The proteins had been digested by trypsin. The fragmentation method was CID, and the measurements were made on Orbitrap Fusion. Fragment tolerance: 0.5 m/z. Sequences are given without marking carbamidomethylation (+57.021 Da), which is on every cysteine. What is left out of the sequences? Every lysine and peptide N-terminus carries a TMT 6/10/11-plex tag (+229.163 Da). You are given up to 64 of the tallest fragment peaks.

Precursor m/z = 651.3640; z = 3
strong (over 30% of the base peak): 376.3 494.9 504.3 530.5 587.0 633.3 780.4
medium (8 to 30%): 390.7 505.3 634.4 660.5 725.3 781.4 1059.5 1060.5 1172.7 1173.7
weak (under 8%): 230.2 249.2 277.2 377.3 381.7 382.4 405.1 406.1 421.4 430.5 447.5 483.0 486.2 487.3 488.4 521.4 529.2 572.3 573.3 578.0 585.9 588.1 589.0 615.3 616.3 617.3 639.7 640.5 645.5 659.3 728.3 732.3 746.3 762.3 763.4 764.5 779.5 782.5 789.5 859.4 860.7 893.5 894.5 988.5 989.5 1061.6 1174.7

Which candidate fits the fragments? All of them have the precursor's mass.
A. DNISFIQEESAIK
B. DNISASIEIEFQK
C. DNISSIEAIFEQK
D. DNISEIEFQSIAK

It's C: DNISSIEAIFEQK.

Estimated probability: 0.99
Assigned peaks: y1 376.3; y1 M+1 377.3; y4^2 390.7; y6^2 483.0; y2-NH3 487.3; b7^2 494.9; y2 504.3; y2 M+1 505.3; b8^2 530.5; b3 572.3; b9^2 587.0; y3-H2O 615.3; y3-NH3 616.3; y3-NH3 M+1 617.3; y3 633.3; y3 M+1 634.4; b4 659.3; b10^2 660.5; b11^2 725.3; b5-H2O 728.3; b5 746.3; y4-H2O 762.3; y4-NH3 763.4; y4-NH3 M+1 764.5; y4 780.4; y4 M+1 781.4; b6 859.4; y5 893.5; y5 M+1 894.5; b7 988.5; b7 M+1 989.5; b8 1059.5; b8 M+1 1060.5; b9 1172.7